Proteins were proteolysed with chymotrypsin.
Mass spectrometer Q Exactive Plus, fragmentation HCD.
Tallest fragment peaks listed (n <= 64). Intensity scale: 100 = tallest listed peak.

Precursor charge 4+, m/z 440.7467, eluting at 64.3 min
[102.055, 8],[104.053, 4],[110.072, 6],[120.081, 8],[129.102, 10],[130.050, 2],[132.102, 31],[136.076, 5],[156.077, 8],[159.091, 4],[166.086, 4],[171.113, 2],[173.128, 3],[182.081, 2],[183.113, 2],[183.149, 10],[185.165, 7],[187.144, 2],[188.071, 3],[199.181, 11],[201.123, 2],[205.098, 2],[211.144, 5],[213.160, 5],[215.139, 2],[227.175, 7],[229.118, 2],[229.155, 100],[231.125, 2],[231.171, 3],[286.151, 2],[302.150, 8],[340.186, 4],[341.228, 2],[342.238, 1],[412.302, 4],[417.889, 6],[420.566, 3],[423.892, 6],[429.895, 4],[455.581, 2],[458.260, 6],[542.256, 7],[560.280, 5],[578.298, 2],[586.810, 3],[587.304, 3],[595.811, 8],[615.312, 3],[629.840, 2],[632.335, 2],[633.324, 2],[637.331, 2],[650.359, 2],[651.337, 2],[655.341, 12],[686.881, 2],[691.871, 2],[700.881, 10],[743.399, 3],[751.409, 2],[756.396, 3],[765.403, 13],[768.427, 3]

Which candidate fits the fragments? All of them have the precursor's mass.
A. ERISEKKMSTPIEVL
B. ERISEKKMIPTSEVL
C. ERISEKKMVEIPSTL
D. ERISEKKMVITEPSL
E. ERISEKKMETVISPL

Option A.

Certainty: confident, 99%
Interpreted peaks: 132.10 [y1]; 765.40 [b13²⁺]; 700.88 [b12²⁺]; 102.06 [a1]; 595.81 [b10²⁺]; 458.26 [int(ISEK)]; 213.16 [y2-H2O]; 429.90 [b11³⁺]; 340.19 [int(PIE)]; 104.05 [Imm-M]; 586.81 [b10-H2O²⁺]; 756.40 [b13-H2O²⁺]; 615.31 [b5]; 743.40 [b6]; 587.30 [b10-NH3²⁺]; 231.17 [y2]; 691.87 [b12-H2O²⁺]; 286.15 [b2]